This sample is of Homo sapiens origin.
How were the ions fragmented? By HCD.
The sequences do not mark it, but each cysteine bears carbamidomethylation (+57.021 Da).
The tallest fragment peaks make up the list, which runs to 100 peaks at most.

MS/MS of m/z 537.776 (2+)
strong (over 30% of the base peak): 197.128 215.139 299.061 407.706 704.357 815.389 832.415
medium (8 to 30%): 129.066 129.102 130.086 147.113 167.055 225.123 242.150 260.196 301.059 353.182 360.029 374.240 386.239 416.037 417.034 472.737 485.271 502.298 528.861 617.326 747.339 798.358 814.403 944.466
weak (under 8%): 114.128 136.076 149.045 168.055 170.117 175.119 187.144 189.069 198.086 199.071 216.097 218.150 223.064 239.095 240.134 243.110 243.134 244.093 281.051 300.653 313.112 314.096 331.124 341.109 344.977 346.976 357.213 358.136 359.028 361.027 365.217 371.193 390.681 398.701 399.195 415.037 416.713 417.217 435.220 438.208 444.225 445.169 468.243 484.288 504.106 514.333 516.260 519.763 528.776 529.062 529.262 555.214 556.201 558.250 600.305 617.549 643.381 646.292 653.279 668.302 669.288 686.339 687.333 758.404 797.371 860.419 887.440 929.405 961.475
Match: EIQSDQNLK (0.99)
Modified residues: none
Formula: C44H75N13O18
Backbone bonds with an ion: 7 of 8
Residues whose order the peaks leave open: E1-I2
Fragment assignments: [(129.10, "y1-H2O"), (130.09, "y1-NH3"), (147.11, "y1"), (198.09, "internal QS-H2O"), (215.14, "a2"), (216.10, "internal QS"), (225.12, "b2-H2O"), (242.15, "internal IQ"), (243.11, "internal QN"), (243.13, "b2"), (244.09, "internal DQ"), (260.20, "y2"), (300.65, "y5-NH3²⁺"), (313.11, "internal QSD-H2O"), (331.12, "internal QSD"), (353.18, "b3-H2O"), (357.21, "y3-NH3"), (358.14, "internal DQN"), (371.19, "b3"), (374.24, "y3"), (407.71, "y7-H2O²⁺"), (416.71, "y7²⁺"), (445.17, "internal SDQN"), (484.29, "y4-H2O"), (485.27, "y4-NH3"), (502.30, "y4"), (529.26, "precursor-NH3²⁺"), (600.31, "y5-NH3"), (617.33, "y5"), (687.33, "y6-NH3"), (704.36, "y6"), (814.40, "y7-H2O"), (815.39, "y7-NH3"), (832.42, "y7")]